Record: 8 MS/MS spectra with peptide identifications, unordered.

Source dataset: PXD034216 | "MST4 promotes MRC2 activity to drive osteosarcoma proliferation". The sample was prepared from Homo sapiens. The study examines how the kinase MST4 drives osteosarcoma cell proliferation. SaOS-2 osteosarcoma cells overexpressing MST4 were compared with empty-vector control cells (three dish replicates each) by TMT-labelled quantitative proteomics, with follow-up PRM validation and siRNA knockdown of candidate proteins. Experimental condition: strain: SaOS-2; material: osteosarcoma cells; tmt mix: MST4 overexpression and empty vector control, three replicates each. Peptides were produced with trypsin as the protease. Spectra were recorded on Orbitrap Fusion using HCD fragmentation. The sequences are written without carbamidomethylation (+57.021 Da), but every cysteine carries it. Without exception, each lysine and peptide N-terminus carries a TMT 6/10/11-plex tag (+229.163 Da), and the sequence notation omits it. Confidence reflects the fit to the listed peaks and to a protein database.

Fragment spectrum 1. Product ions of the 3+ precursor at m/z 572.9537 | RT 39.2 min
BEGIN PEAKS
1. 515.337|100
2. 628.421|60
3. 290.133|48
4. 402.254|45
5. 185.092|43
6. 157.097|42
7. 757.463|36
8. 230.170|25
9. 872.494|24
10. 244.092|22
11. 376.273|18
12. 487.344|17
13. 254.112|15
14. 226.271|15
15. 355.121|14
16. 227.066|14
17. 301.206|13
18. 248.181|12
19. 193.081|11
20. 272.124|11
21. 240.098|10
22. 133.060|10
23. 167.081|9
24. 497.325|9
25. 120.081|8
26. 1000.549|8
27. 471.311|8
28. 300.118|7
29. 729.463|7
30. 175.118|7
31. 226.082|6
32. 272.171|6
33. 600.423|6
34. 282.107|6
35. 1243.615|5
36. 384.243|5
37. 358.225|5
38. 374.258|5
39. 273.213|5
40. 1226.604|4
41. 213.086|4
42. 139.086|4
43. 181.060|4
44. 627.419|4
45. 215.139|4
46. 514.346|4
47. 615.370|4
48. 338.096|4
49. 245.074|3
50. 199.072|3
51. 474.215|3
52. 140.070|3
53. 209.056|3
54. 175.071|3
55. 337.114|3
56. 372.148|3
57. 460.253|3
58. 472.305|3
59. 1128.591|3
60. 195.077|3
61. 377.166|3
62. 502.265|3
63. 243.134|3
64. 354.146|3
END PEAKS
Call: ATLLEDQQDPSPSS - 99%
Ion assignments: 157.097 [int PS-CO]; 167.081 [int PS-H2O]; 175.071 [y2-H2O]; 185.092 [int PS]; 193.081 [y2]; 213.086 [int DP]; 215.139 [int TL]; 227.066 [int ED-H2O]; 230.170 [whole tag]; 243.134 [int LE]; 244.092 [int DQ]; 245.074 [int ED]; 272.124 [y3-H2O]; 273.213 [a1]; 282.107 [int DPS-H2O]; 290.133 [y3]; 300.118 [int DPS]; 301.206 [b1]; 372.148 [int DQQ]; 374.258 [a2]; 377.166 [y4]; 384.243 [b2-H2O]; 402.254 [b2]; 474.215 [y5]; 487.344 [a3]; 497.325 [b3-H2O]; 515.337 [b3]; 600.423 [a4]; 628.421 [b4]; 729.463 [a5]; 757.463 [b5]; 872.494 [b6]; 1000.549 [b7]; 1226.604 [b9-NH3]

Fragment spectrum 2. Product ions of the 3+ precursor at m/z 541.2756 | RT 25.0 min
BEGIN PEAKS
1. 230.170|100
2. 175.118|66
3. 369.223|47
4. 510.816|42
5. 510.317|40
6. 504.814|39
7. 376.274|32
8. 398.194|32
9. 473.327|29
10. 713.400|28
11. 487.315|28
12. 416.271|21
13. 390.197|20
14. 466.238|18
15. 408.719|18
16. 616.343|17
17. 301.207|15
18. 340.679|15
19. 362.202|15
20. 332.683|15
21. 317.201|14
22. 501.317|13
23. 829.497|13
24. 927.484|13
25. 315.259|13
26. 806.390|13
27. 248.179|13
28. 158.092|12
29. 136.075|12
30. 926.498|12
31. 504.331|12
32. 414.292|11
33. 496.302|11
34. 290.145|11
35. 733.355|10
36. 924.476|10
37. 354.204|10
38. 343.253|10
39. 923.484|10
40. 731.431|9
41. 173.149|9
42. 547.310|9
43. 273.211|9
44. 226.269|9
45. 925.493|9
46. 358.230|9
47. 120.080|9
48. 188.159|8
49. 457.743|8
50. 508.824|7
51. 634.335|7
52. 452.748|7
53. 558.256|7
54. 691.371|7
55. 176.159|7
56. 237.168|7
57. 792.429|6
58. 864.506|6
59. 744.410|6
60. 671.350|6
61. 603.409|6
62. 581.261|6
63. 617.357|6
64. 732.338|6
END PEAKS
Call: SVMSGDQLREDR - 99%
Ion assignments: 158.092 [y1-NH3]; 175.118 [y1]; 230.170 [whole tag]; 290.145 [y2]; 317.201 [b1]; 408.719 [y6^2]; 416.271 [b2]; 466.238 [y7^2]; 547.310 [b3]; 558.256 [y4-NH3]; 634.335 [b4]; 671.350 [y5-NH3]; 691.371 [b5]; 806.390 [b6]

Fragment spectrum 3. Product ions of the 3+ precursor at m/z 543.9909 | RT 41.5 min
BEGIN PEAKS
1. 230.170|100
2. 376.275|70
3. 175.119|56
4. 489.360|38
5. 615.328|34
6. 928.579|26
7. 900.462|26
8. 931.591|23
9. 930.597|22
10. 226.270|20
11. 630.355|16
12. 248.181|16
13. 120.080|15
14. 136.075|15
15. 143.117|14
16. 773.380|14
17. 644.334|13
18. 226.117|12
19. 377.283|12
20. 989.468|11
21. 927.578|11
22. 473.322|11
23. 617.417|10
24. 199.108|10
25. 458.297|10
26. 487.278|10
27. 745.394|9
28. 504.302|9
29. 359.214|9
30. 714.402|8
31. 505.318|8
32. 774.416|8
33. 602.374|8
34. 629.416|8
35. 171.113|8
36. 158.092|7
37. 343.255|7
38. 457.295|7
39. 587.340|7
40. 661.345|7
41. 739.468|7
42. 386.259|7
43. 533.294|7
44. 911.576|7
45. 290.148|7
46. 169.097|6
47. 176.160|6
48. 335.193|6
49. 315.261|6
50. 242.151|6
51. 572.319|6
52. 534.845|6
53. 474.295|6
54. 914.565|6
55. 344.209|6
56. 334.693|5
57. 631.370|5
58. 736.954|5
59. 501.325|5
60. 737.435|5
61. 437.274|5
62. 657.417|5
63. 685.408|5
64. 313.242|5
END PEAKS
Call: EQQVADLQLK - 99%
Ion assignments: 230.170 [whole tag]; 359.214 [b1]; 376.275 [y1]; 487.278 [b2]; 489.360 [y2]; 587.340 [a3]; 615.328 [b3]; 617.417 [y3]; 714.402 [b4]; 900.462 [b6]

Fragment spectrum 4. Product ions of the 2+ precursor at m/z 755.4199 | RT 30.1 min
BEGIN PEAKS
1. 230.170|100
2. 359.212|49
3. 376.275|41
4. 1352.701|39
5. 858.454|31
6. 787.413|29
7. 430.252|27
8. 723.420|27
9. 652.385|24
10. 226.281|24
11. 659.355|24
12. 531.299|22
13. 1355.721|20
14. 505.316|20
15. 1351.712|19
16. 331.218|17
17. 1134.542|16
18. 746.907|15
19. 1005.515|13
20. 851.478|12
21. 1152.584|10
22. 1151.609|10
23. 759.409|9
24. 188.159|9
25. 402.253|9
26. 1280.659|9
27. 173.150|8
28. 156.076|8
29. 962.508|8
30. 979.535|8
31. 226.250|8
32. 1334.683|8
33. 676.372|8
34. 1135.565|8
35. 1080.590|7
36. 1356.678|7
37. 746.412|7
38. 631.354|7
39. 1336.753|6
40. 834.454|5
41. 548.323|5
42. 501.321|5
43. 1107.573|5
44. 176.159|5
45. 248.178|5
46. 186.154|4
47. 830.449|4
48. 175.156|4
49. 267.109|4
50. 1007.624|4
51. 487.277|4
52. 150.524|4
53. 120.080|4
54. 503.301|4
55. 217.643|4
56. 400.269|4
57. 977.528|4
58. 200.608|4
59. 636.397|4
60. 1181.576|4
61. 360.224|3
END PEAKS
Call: EATQQAFEK - 99%
Ion assignments: 120.080 [imm F]; 230.170 [whole tag]; 331.218 [a1]; 359.212 [b1]; 376.275 [y1]; 402.253 [a2]; 430.252 [b2]; 503.301 [a3]; 505.316 [y2]; 531.299 [b3]; 652.385 [y3]; 659.355 [b4]; 723.420 [y4]; 746.412 [parent-H2O^2]; 746.907 [parent-NH3^2]; 787.413 [b5]; 830.449 [a6]; 834.454 [y5-NH3]; 851.478 [y5]; 858.454 [b6]; 962.508 [y6-NH3]; 977.528 [a7]; 979.535 [y6]; 1005.515 [b7]; 1080.590 [y7]; 1134.542 [b8]; 1151.609 [y8]

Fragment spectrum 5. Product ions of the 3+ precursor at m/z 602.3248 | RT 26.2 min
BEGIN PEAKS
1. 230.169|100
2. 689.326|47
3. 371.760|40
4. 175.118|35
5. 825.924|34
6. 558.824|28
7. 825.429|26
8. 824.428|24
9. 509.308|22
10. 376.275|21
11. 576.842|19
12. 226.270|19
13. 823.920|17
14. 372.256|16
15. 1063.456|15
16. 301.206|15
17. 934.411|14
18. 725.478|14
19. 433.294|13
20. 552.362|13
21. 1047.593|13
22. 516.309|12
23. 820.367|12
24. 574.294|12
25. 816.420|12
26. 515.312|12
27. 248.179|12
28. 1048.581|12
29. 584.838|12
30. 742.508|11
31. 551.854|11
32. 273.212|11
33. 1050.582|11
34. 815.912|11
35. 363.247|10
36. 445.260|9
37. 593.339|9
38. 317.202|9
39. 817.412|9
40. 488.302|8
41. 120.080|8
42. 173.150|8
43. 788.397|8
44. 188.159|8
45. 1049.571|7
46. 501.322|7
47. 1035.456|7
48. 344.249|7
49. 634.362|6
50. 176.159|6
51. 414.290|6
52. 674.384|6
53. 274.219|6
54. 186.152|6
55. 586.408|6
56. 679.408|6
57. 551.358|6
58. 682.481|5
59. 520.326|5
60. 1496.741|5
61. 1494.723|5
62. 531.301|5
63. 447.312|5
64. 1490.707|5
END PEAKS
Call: SQEDMNEPLKR - 99%
Ion assignments: 175.118 [y1]; 230.169 [whole tag]; 317.202 [b1]; 363.247 [y4-NH3^2]; 371.760 [y4^2]; 445.260 [b2]; 558.824 [y7^2]; 574.294 [b3]; 689.326 [b4]; 725.478 [y4-NH3]; 742.508 [y4]; 820.367 [b5]; 934.411 [b6]; 1035.456 [a7]; 1063.456 [b7]

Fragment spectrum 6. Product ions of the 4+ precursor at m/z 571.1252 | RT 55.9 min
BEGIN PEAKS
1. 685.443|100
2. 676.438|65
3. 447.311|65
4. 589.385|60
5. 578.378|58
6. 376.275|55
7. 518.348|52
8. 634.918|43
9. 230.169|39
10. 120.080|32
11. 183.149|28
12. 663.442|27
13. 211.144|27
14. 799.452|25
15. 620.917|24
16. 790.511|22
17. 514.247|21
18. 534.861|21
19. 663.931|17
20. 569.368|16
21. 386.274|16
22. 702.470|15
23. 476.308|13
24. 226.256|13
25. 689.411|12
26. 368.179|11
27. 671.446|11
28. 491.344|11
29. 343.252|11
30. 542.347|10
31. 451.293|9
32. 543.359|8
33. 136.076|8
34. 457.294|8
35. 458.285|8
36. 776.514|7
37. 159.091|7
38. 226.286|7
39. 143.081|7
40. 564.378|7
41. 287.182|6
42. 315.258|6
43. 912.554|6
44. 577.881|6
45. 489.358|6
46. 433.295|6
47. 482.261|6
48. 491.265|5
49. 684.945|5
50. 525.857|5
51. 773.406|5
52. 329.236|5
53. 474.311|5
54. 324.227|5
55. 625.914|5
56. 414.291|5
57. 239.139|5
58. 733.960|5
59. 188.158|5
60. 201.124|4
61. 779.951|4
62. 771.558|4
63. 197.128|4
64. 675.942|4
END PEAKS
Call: IAKPLSSLTPLIAAAK - 99%
Ion assignments: 143.081 [int AA]; 183.149 [int PL-CO]; 201.124 [int LS]; 211.144 [int PL]; 230.169 [whole tag]; 315.258 [a1]; 324.227 [int PLI]; 343.252 [b1]; 376.275 [y1]; 386.274 [b3^2]; 414.291 [b2]; 447.311 [y2]; 491.344 [b5^2]; 518.348 [y3]; 525.857 [b6-H2O^2]; 534.861 [b6^2]; 569.368 [b7-H2O^2]; 578.378 [b7^2]; 589.385 [y4]; 625.914 [b8-H2O^2]; 634.918 [b8^2]; 676.438 [b9-H2O^2]; 685.443 [b9^2]; 702.470 [y5]; 790.511 [b11^2]

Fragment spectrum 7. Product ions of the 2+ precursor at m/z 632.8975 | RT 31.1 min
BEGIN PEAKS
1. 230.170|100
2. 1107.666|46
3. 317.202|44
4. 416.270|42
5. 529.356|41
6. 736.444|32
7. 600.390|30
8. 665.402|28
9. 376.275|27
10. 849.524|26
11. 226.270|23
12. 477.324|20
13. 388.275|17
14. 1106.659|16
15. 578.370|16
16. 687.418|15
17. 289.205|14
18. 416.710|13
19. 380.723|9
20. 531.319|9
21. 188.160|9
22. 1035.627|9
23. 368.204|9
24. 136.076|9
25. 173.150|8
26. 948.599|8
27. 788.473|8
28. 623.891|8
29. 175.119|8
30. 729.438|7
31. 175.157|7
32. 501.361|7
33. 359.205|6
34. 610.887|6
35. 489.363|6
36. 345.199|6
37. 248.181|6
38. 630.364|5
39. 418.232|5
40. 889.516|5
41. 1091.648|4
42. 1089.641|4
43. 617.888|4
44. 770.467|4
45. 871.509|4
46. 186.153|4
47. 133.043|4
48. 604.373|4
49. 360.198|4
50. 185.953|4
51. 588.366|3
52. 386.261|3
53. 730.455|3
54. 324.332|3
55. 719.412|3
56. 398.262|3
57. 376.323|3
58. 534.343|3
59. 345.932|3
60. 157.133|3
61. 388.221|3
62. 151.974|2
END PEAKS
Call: SVLASTTK - 99%
Ion assignments: 230.170 [whole tag]; 289.205 [a1]; 317.202 [b1]; 376.275 [y1]; 388.275 [a2]; 398.262 [b2-H2O]; 416.270 [b2]; 477.324 [y2]; 501.361 [a3]; 529.356 [b3]; 578.370 [y3]; 600.390 [b4]; 623.891 [parent-H2O^2]; 665.402 [y4]; 687.418 [b5]; 719.412 [y5-NH3]; 736.444 [y5]; 770.467 [b6-H2O]; 788.473 [b6]; 849.524 [y6]; 871.509 [b7-H2O]; 889.516 [b7]; 948.599 [y7]

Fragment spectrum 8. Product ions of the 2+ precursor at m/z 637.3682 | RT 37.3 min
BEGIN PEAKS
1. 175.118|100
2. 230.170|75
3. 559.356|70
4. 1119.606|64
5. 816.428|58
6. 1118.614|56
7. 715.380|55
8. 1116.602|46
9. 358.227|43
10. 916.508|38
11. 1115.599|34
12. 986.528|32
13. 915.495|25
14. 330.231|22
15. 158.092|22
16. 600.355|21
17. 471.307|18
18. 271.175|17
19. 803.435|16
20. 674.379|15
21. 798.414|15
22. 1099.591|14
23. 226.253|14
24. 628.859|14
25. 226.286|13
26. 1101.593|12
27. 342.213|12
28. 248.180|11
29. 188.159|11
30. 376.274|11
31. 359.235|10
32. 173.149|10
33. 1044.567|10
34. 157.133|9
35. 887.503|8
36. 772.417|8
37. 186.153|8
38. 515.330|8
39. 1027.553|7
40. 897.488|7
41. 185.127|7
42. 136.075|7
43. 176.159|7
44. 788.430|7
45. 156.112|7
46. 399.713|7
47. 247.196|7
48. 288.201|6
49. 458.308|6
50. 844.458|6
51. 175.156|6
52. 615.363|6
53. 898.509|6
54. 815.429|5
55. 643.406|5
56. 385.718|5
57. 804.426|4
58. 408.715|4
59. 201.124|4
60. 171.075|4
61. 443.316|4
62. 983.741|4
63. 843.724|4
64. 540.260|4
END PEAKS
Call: QLEDTVALR - 99%
Ion assignments: 157.133 [int AL-CO]; 158.092 [y1-NH3]; 175.118 [y1]; 185.127 [int AL]; 201.124 [int TV]; 230.170 [whole tag]; 271.175 [y2-NH3]; 288.201 [y2]; 330.231 [a1]; 342.213 [y3-NH3]; 358.227 [b1]; 359.235 [y3]; 443.316 [a2]; 458.308 [y4]; 471.307 [b2]; 559.356 [y5]; 600.355 [b3]; 628.859 [parent-NH3^2]; 674.379 [y6]; 715.380 [b4]; 788.430 [a5]; 798.414 [b5-H2O]; 803.435 [y7]; 816.428 [b5]; 887.503 [a6]; 897.488 [b6-H2O]; 898.509 [y8-H2O]; 915.495 [b6]; 916.508 [y8]; 986.528 [b7]